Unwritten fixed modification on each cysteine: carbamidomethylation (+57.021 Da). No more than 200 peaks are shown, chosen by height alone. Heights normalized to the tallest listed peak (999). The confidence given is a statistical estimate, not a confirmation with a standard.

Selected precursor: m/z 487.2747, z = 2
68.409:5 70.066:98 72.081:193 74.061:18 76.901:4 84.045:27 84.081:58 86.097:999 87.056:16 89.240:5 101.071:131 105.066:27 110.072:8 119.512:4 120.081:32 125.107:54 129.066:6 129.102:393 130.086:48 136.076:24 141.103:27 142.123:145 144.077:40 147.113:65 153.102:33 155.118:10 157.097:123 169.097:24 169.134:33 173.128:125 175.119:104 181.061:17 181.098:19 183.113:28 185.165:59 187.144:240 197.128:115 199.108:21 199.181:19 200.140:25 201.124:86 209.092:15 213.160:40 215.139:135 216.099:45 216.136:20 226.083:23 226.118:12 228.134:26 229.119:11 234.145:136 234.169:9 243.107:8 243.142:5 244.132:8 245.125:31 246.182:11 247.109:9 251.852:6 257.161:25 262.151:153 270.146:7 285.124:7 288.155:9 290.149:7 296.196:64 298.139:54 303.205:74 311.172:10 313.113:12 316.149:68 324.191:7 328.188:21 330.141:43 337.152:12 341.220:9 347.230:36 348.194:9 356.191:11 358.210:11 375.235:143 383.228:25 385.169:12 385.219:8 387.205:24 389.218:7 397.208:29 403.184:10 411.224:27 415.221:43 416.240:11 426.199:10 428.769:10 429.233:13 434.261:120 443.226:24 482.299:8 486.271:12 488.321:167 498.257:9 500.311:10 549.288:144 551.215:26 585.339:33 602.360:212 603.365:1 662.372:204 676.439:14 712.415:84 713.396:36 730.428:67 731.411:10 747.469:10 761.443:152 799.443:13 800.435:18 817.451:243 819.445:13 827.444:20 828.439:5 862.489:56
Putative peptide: (+43.01)-LSQNLISR
Estimated confidence: 90%
Theoretical neutral mass: 972.5352 Da; Share of listed intensity explained: 49%; Cleavages seen: 6 of 7; Organism: Mus musculus; Residues whose order the peaks leave open: N4-L5
Peak annotations:
- immonium Q-NH3, 84.05
- immonium L/I, 86.10
- immonium N, 87.06
- immonium Q, 101.07
- a1, 129.10
- b1, 157.10
- internal-IS-CO, 173.13
- y1, 175.12
- internal-IS-H2O, 183.11
- internal-NL-CO, 200.14
- internal-IS, 201.12
- internal-SQ, 216.10
- a2, 216.14
- b2-H2O, 226.12
- internal-NL, 228.13
- internal-QN, 243.11
- b2, 244.13
- y2-NH3, 245.13
- y2, 262.15
- internal-SQN, 330.14
- internal-NLI, 341.22
- internal-QNL, 356.19
- y3-NH3, 358.21
- y3, 375.24
- internal-SQNL, 443.23
- y5-NH3, 585.34
- y5, 602.36
- y5 M+1, 603.37
- y6-H2O, 712.42
- y6-NH3, 713.40
- y6, 730.43
- y7-NH3, 800.44
- y7, 817.45

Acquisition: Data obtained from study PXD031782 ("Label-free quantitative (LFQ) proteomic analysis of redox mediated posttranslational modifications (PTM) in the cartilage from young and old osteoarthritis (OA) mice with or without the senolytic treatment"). The origin of the sample is Mus musculus. Sample conditions: strain: C57BL/6; material: knee joint cartilage; health: osteoarthritis (anterior cruciate ligament transection). Proteins were cut into peptides with trypsin. Instrument = Q Exactive HF.